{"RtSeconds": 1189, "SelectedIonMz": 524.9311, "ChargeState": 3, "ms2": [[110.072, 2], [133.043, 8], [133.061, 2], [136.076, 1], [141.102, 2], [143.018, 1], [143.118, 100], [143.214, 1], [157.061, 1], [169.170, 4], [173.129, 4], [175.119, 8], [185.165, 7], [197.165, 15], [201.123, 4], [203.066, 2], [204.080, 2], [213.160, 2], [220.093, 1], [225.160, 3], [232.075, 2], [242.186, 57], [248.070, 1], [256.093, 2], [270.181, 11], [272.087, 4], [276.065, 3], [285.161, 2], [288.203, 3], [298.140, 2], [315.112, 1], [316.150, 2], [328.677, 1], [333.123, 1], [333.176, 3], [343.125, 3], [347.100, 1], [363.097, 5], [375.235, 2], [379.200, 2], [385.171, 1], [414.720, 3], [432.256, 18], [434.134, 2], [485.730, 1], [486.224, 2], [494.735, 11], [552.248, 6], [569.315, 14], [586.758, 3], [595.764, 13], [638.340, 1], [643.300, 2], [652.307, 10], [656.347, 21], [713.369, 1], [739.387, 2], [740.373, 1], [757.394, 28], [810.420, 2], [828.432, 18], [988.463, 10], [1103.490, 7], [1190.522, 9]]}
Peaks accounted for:
110.072 immonium H
133.043 immonium C(cam)
143.118 a1
173.129 int(LS-28)
175.119 y1
185.165 int(VL-28)
201.123 int(LS)
203.066 int(SD)
204.080 int(C(+57.02)A-28)
213.160 int(VL)
232.075 int(C(+57.02)A)
242.186 a2
248.070 int(DC(+57.02)-28)
270.181 b2
276.065 int(DC(+57.02))
285.161 y5(2+)
288.203 y2
298.140 int(LSD-18)
315.112 int(C(+57.02)AT-18)
316.150 int(LSD)
328.677 y6(2+)
333.123 int(C(+57.02)AT)
347.100 int(DC(+57.02)A)
363.097 int(SDC(+57.02))
375.235 y3
379.200 y7(2+)
414.720 y8(2+)
432.256 y4
434.134 int(SDC(+57.02)A)
485.730 y9-18(2+)
486.224 y9-17(2+)
494.735 y9(2+)
552.248 y10(2+)
569.315 y5
586.758 y11-18(2+)
595.764 y11(2+)
638.340 y6-18
643.300 b12(2+)
652.307 y12(2+)
656.347 y6
739.387 y7-18
740.373 y7-17
757.394 y7
810.420 y8-18
828.432 y8
988.463 y9
1103.490 y10
1190.522 y11
Best candidate: (+57.02)-LVLSDC(+57.02)ATSHGSLR
Confidence in the match: 70%
Next best: none
Neutral mass: 1571.771 Da

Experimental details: The sample comes from Homo sapiens. The study asks whether elexacaftor/tezacaftor/ivacaftor (ETI) modulator therapy shifts the cystic fibrosis sputum proteome toward health. Sputum from people with cystic fibrosis was sampled before and after starting ETI and compared with sputum from healthy volunteers and with repeat samples from patients not eligible for ETI, using label-free proteomics. Enzymatic digestion was performed using trypsin. Acquisition was done on Q Exactive HF.